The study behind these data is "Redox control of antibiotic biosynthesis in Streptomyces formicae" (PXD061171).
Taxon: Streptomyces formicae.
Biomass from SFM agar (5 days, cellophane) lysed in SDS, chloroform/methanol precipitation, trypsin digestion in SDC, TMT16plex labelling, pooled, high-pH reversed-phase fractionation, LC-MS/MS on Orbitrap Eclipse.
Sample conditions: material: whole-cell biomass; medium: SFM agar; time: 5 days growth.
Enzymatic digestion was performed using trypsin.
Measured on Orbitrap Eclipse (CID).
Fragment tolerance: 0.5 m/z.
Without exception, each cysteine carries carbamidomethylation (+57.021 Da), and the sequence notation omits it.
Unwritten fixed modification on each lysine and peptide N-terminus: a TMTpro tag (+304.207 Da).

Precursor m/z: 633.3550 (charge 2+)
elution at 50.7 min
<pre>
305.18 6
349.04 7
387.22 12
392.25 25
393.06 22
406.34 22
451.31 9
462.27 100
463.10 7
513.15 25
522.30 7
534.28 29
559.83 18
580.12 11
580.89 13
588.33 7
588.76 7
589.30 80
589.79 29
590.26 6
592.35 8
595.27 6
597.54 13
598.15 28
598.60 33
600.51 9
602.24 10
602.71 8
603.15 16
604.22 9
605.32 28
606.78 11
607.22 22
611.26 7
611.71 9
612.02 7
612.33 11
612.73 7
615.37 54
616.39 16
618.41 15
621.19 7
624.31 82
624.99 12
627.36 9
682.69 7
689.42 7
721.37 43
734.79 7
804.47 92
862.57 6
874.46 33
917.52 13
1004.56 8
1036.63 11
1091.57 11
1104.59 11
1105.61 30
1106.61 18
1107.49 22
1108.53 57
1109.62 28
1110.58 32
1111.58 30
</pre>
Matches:
1. SVELAAESR | more likely than not, 80%
Ion assignments:
  462.27 y(4)
  874.46 y(8)
  392.25 b(1)
  804.47 b(5)
  1004.56 b(7)
  1091.57 b(8)
  602.24 b(3)-18
  592.35 a(3)
  624.31 precursor-18^2
  463.10 y(4) M+1